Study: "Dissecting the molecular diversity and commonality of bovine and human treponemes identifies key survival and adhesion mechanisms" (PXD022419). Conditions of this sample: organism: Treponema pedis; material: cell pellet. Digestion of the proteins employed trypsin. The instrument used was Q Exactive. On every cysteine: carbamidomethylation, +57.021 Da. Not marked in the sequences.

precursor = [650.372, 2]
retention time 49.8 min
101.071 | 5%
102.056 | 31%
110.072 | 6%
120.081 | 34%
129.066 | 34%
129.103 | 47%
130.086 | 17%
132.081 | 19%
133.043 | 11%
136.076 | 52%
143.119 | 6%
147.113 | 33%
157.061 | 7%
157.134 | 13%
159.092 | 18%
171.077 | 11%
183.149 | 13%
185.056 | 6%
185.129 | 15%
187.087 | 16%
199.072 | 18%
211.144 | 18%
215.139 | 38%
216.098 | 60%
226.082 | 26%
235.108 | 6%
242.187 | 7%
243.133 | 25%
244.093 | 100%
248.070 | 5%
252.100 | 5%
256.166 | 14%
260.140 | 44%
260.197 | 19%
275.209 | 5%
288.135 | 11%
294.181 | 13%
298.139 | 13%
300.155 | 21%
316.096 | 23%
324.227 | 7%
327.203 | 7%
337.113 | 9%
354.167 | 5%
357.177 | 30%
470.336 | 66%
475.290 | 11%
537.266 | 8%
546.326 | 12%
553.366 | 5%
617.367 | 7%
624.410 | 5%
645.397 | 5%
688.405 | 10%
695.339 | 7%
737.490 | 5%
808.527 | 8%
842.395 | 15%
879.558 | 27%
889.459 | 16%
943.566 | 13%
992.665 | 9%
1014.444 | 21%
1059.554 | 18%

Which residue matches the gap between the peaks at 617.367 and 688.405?
Taking the difference yields 71.038, in agreement with alanine (A), residue mass 71.037.

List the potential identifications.
NEIAALAM(+15.99)PIIK, probability 0.99

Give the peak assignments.
244.093 (b2); 470.336 (y4); 216.098 (a2); 129.103 (y1-H2O); 147.113 (y1); 102.056 (imm E); 357.177 (b3); 226.082 (b2-H2O); 260.197 (y2); 130.086 (y1-NH3); 256.166 (internal IAA); 943.566 (y9); 688.405 (y6); 808.527 (y8-CH4SO); 617.367 (y5); 327.203 (internal AALA); 242.187 (y2-H2O); 324.227 (internal PII); 737.490 (y7-CH4SO); 624.410 (y6-CH4SO)
Probably co-isolated: IEGLEDVASQLK, 2+, precursor 651.35. Ions: 243.133 (b2); 300.155 (b3); 475.290 (y4); 546.326 (y5); 645.397 (y6); 889.459 (y8)